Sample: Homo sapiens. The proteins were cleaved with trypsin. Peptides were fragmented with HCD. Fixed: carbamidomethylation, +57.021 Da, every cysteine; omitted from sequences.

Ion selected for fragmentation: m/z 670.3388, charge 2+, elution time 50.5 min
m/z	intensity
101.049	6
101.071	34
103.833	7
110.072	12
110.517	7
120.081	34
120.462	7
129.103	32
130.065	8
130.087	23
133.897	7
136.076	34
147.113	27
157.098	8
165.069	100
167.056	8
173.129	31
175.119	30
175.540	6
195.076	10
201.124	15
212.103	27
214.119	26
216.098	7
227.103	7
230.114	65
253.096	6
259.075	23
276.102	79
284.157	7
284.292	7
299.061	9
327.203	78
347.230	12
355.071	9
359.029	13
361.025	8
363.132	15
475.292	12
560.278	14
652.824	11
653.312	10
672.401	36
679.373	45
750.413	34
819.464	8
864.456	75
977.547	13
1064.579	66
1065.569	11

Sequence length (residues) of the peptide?
It has 12 residues.

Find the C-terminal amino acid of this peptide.
Lysine, symbol K.

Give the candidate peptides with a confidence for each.
M[Oxidation]QSINAGFQSLK
P(correct): 0.99
Lower-ranked matches: nothing close

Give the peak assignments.
y1 at 147.113; y3 at 347.230; y4 at 475.292; y6 at 679.373; y7 at 750.413; y8 at 864.456; y9 at 977.547; y10 at 1064.579; b2 at 276.102; b3 at 363.132; y1-H2O at 129.103; y1-NH3 at 130.087; b2-CH4SO at 212.103; b2-NH3 at 259.075; immonium Q at 101.071; immonium F at 120.081

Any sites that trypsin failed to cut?
No missed cleavages.